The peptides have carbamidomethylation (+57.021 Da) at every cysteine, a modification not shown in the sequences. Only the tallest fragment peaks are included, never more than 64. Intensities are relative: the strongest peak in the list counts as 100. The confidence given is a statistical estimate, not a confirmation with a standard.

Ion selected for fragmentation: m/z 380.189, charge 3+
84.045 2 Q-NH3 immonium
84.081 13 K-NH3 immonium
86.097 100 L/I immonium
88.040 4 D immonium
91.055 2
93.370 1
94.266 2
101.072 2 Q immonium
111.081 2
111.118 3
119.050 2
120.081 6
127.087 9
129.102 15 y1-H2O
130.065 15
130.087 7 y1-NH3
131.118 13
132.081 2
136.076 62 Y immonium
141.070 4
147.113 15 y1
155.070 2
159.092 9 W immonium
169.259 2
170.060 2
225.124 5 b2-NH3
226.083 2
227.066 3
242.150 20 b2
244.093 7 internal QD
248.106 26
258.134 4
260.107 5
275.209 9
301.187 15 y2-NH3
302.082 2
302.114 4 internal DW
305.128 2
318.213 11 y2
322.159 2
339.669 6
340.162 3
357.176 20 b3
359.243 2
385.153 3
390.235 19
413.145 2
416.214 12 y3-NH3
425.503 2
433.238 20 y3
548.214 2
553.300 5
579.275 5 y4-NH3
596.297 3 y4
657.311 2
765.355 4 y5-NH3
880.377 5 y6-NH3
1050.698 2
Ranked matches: {"IQDWYDK[+43.0058]K": "90%"}
Mods: carbamylation on K7
Chemical formula: C52H75N13O16
Bonds covered: 6 of 7
From protein: Keratin, type I cytoskeletal 9 (KRT9, P35527)
Protein's organism: Homo sapiens
Neutral mass: 1137.545 Da
Residues the ladder does not order: I1-Q2

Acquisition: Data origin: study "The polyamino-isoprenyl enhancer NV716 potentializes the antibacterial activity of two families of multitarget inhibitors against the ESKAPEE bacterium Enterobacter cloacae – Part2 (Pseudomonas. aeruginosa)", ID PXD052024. Species: Pseudomonas aeruginosa BWHPSA046. Sample conditions: strain: PAO1; material: total cell lysate; extract: streptavidin enrichment of desthiobiotin-clicked proteins. Enzyme: trypsin. The instrument in this experiment was Q Exactive Plus. Multiply charged fragments may be listed at their singly charged m/z, since the data were charge-deconvoluted.